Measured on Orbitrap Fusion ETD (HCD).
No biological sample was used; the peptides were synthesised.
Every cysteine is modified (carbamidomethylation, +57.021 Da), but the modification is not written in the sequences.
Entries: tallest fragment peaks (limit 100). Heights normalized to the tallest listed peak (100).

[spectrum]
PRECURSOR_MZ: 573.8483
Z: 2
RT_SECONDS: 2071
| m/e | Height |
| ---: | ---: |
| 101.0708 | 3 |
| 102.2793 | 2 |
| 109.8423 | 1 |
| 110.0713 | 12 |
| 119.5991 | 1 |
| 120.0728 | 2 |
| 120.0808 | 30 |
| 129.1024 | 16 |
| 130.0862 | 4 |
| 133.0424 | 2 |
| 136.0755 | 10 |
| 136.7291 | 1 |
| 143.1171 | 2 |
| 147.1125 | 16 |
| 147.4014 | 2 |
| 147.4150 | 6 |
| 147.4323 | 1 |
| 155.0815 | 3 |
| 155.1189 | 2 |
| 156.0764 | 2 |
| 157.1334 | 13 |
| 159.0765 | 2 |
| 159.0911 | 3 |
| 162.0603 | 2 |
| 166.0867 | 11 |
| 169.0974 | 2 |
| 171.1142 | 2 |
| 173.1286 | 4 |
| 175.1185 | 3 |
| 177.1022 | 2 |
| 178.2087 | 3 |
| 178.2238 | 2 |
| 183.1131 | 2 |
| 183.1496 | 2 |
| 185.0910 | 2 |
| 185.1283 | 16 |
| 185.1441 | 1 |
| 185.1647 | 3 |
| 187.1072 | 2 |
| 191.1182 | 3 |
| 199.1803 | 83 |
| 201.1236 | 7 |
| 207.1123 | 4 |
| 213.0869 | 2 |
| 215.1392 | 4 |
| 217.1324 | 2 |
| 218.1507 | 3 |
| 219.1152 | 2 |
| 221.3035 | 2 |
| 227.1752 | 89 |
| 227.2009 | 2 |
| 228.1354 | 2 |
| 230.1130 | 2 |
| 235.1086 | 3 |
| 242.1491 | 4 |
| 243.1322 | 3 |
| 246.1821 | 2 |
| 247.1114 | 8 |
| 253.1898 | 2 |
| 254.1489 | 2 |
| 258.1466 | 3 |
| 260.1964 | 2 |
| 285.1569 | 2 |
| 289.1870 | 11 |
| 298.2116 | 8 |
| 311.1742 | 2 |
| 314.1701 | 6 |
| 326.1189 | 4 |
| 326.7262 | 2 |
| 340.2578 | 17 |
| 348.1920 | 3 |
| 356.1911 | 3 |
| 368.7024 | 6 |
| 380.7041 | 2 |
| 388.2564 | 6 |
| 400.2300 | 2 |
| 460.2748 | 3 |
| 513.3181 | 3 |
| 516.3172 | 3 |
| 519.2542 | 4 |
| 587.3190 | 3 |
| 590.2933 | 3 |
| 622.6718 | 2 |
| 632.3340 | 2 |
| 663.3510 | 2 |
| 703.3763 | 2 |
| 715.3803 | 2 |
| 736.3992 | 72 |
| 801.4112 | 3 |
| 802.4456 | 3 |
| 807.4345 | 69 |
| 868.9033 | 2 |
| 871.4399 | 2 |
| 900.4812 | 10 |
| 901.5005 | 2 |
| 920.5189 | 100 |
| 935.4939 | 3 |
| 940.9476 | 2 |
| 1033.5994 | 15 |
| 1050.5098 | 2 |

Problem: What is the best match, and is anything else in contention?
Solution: ILLAYGQVAAK
How sure: 0.99
Other candidates: none

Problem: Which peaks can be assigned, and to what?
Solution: 101.07 (imm(Q)); 129.10 (y1-H2O+); 130.09 (y1-NH3+); 136.08 (imm(Y)); 143.12 (VA-CO internal); 147.11 (y1+); 157.13 (LA-CO internal); 171.11 (VA internal); 185.13 (LA internal); 199.18 (a2+); 201.12 (y2-NH3+); 207.11 (AY-CO internal); 218.15 (y2+); 227.18 (b2+); 228.14 (QV internal); 235.11 (AY internal); 242.15 (VAA internal); 285.16 (GQV internal); 289.19 (y3+); 298.21 (LLA internal); 340.26 (b3+); 348.19 (LAY internal); 356.19 (GQVA internal); 368.70 (y7++); 388.26 (y4+); 516.32 (y5+); 736.40 (y7+); 807.43 (y8+); 920.52 (y9+); 1033.60 (y10+)